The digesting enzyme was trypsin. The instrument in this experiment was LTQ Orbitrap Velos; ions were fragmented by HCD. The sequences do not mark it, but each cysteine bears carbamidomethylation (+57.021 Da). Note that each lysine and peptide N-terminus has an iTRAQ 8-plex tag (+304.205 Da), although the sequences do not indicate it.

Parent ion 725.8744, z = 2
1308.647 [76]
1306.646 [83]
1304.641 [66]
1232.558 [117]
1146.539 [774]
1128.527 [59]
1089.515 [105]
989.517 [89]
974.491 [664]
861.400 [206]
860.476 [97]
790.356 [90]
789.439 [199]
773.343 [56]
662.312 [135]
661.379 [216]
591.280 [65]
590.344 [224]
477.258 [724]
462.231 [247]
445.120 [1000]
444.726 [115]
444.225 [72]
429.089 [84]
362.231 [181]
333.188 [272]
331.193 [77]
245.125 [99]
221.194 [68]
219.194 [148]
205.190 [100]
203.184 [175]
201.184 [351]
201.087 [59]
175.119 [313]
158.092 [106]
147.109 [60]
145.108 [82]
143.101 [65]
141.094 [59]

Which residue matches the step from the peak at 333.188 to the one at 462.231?
The peaks are 129.043 apart, matching glutamate (E) with residue mass 129.043.

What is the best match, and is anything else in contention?
  GDLAQAEEASR, 0.99

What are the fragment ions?
y1: 175.12
y3: 333.19
y4: 462.23
y5: 591.28
y6: 662.31
y7: 790.36
y8: 861.40
y9: 974.49
y10: 1089.52
b1: 362.23
b2: 477.26
b3: 590.34
b4: 661.38
b5: 789.44
b6: 860.48
b7: 989.52
y1-NH3: 158.09
y2-NH3: 245.13
y4-H2O: 444.23
y7-NH3: 773.34
int AE: 201.09

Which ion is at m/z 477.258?
The peak at m/z 477.258 is the ion b2, which here means the first 2 residues (GD), charge 1+.

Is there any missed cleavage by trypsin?
It has none.

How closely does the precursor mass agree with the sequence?
Calc. m/z 725.8756, error -1.6 ppm.